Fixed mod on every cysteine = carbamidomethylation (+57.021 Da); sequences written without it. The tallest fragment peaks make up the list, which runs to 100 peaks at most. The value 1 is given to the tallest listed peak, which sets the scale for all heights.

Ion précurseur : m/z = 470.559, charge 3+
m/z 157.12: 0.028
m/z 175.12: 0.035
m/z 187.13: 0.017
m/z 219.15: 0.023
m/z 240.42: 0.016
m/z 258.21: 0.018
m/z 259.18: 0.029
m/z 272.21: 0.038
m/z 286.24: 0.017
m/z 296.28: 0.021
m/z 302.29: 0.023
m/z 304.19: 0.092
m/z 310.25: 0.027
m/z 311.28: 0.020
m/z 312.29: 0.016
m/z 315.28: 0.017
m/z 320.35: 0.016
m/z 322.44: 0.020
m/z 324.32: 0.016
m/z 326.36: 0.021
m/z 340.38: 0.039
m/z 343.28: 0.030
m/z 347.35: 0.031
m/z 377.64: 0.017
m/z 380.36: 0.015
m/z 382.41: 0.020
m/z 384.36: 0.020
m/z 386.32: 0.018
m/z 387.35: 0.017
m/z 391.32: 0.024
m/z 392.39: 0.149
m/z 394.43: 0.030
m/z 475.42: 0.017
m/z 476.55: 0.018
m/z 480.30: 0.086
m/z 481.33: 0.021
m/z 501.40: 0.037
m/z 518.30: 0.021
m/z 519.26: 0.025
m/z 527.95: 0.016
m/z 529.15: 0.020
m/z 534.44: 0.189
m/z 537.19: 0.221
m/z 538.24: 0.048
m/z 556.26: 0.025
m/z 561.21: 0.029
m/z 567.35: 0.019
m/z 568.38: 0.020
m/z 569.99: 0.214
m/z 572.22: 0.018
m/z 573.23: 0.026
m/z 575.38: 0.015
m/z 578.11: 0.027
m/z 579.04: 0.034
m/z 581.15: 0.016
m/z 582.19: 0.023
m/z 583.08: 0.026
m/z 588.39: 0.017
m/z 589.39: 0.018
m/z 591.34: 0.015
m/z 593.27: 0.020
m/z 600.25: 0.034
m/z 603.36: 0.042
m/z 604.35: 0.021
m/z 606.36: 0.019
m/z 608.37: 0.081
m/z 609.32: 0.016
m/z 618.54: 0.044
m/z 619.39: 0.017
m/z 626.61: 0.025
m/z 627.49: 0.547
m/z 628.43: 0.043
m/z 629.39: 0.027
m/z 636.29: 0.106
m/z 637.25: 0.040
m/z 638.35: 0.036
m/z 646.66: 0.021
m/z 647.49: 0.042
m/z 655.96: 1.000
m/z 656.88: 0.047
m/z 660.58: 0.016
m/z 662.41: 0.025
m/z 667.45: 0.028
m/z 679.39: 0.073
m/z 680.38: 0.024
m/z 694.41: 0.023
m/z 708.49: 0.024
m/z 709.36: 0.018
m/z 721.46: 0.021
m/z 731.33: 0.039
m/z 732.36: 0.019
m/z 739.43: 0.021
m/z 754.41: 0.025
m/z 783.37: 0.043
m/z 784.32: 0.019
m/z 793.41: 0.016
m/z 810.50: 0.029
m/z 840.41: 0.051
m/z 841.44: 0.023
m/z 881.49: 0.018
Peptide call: VGDADAAMAQAPHR (prob. 0.99)
Monoisotopic mass: 1408.6517 Da
Share of listed intensity explained: 50%
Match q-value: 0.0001
Protein match: Xanthine dehydrogenase, C-terminal subunit (xdhB, Q6MJY2)
Residues: 146-159
Species: Bdellovibrio bacteriovorus
Measured neutral mass: 1408.655 Da
Order not shown by the fragments: D5-A7, A11-H13
Annotated peaks: 175.12 -> y1; 272.21 -> b3; 343.28 -> b4; 480.30 -> y4; 481.33 -> y4 isotope; 534.44 -> y10²⁺; 569.99 -> y11²⁺; 600.25 -> b7; 608.37 -> y5; 609.32 -> y5 isotope; 627.49 -> y12²⁺; 655.96 -> y13²⁺; 662.41 -> y6-NH3; 679.39 -> y6; 680.38 -> y6 isotope; 731.33 -> b8; 732.36 -> b8 isotope; 810.50 -> y7

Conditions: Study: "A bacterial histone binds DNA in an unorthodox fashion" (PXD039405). Experimental condition: organism: Bdellovibrio bacteriovorus; material: cells; extract: sucrose gradient top fraction (soluble cytosolic proteins); method: LTQ Orbitrap Velos, CID, 120 min stepped gradient. The protease here was trypsin. Note that fragmentation was by CID. Fragment tolerance: 0.5 m/z.